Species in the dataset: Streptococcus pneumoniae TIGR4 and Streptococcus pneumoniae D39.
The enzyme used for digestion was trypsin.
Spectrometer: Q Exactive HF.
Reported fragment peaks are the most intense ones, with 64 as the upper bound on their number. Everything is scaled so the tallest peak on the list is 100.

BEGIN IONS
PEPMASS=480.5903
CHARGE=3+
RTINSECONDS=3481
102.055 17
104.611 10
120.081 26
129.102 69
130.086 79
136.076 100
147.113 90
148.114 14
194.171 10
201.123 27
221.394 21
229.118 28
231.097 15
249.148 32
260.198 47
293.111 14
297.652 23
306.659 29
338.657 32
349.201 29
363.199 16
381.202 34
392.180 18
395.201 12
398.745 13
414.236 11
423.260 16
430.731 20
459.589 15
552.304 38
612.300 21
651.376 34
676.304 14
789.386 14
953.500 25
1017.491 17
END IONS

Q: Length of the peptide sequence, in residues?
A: 11 residues.

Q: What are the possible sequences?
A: RKEM(+15.99)DLVEYLK - almost certain, 99%

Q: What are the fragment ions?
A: {"102.055": "imm E", "129.102": "y1-H2O", "130.086": "y1-NH3", "136.076": "imm Y", "147.113": "y1", "201.123": "internal DL-CO", "229.118": "internal DL", "260.198": "y2", "293.111": "internal EY", "338.657": "b5²⁺", "392.180": "internal VEY", "395.201": "b6²⁺", "423.260": "y3", "552.304": "y4", "651.376": "y5", "676.304": "b5", "789.386": "b6", "953.500": "b8-CH4SO", "1017.491": "b8"}

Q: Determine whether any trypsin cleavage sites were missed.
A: 2 altogether: after R1 and K2.

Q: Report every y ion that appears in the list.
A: y1, y2, y3, y4 and y5.

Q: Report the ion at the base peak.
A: m/z 136.076: imm Y, the immonium ion of tyrosine.